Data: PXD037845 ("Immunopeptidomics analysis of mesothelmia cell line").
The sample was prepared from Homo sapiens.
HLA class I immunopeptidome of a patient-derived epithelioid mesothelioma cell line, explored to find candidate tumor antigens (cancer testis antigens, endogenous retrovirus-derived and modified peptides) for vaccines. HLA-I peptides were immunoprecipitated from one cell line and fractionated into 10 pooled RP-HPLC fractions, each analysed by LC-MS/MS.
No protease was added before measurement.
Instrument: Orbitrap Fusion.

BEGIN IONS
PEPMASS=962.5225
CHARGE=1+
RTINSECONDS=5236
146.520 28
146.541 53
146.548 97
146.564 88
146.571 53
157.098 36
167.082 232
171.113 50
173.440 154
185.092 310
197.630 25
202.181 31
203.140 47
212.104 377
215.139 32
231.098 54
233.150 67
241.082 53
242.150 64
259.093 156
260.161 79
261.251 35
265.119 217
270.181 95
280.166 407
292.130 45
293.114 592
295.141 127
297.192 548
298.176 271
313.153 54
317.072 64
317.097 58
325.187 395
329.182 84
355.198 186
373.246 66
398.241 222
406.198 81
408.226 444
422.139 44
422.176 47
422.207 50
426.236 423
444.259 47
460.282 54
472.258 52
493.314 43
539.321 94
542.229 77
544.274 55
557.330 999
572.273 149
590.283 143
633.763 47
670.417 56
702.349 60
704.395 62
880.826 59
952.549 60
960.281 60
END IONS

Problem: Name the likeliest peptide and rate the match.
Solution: YEIPSIGAI (confidence 0.99)

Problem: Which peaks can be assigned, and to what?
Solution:
y2	203.14
y3	260.16
y4	373.25
y5	460.28
y6	557.33
y7	670.42
b2	293.11
b3	406.20
b5	590.28
y3-H2O	242.15
y6-H2O	539.32
b5-H2O	572.27
a2	265.12
int IPS-H2O	280.17
int IPS	298.18
int SIGA	329.18
int PSIG	355.20
int PSIGA	426.24

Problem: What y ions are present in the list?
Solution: y2, y3, y4, y5, y6 and y7.

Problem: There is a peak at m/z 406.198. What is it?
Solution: Ion b3 is the peak at m/z 406.198: the first 3 residues (YEI), charge 1+.